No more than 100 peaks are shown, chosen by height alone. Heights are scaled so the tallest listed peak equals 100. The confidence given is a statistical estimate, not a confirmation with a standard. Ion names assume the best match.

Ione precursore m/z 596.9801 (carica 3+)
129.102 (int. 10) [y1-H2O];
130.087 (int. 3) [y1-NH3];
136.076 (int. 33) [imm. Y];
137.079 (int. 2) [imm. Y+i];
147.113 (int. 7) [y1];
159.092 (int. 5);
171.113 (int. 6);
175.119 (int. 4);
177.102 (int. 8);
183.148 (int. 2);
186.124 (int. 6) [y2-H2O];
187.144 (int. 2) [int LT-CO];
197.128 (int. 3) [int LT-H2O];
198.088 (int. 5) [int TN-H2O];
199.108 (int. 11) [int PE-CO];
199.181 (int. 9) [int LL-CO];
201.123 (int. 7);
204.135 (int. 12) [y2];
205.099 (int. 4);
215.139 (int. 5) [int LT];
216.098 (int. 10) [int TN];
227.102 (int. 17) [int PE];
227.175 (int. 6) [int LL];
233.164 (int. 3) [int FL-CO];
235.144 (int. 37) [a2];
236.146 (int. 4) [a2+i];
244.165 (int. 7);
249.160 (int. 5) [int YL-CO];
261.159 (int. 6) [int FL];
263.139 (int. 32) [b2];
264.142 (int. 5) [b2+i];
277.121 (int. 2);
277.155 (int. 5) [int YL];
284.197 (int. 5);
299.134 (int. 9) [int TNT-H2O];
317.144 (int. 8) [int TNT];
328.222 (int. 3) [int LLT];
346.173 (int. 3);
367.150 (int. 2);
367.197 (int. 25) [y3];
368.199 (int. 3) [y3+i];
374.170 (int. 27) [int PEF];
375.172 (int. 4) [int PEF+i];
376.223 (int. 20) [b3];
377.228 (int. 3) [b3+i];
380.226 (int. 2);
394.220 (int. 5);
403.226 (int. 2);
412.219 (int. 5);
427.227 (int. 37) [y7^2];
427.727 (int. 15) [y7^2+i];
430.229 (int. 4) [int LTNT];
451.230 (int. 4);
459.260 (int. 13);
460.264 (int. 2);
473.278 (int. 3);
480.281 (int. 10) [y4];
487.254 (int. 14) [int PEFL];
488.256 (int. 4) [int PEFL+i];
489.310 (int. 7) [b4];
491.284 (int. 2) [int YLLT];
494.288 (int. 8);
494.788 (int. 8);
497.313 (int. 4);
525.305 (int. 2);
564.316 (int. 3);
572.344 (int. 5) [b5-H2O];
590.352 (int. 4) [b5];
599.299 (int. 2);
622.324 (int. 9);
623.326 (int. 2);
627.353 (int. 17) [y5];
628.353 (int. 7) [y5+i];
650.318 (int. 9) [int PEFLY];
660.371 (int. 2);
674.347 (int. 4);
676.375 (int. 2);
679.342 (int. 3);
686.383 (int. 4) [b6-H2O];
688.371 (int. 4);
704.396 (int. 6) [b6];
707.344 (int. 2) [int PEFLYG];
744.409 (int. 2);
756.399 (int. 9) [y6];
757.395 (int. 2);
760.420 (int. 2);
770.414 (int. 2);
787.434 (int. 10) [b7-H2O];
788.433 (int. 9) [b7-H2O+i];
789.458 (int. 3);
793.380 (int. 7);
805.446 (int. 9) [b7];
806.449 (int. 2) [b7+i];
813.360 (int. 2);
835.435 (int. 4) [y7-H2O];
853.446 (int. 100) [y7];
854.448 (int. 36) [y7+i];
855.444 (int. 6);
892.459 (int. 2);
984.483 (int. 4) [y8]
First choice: VYLLTNTMPEFLYGK
Conf.: near certain
Modifications: none
Formula: C85H129N17O23S
Theoretical neutral mass: 1787.9168 Da
Mass error: +0.9 ppm
Bonds covered: 13 of 14
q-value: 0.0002
Precursor neutral mass: 1787.918 Da
Order not shown by the fragments: V1-Y2

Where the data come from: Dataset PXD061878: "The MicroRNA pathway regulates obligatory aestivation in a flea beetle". Species: Psylliodes chrysocephalus. The proteins underwent trypsin digestion. The instrument was Q Exactive, and the fragmentation method was HCD.